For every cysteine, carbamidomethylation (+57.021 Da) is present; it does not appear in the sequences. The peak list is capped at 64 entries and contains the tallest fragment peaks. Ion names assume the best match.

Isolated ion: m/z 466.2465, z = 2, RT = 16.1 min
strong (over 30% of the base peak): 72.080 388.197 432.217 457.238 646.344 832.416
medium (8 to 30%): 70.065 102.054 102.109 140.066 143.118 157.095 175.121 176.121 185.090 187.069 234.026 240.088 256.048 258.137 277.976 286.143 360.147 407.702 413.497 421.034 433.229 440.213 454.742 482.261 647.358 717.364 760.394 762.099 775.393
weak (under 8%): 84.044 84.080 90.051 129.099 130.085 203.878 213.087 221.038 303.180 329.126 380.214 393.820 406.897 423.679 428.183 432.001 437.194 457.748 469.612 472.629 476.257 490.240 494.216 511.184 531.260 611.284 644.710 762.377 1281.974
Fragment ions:
175.121 → y1+
303.180 → y2+
432.217 → y3+
646.344 → y5+
775.393 → y6+
388.197 → y6++
832.416 → y7+
157.095 → b2+
286.143 → b3+
407.702 → y7-H2O++
482.261 → b5-H2O+
457.238 → prec-H2O++
72.080 → imm. V
84.044 → imm. E-H2O
102.054 → imm. E
What it could be:
1) VGETLEQR (0.98)
Modified residues: none | Calculated monoisotopic mass: 930.4771 Da | Share of listed intensity explained: 50% | Cleavages seen: 6 of 7 | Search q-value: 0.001 | Measured neutral mass: 930.478 Da | Termini: one end was not made by the enzyme | Residues the ladder does not order: T4-L5

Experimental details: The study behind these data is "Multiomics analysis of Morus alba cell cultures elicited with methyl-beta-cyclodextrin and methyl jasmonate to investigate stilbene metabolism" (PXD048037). This one is from Morus alba. Experimental condition: material: suspension culture cells; extract: total protein, phenol extraction, tryptic digest. Protease used: trypsin. How were the spectra acquired? On 6550 iFunnel Q-TOF LC/MS, using CID.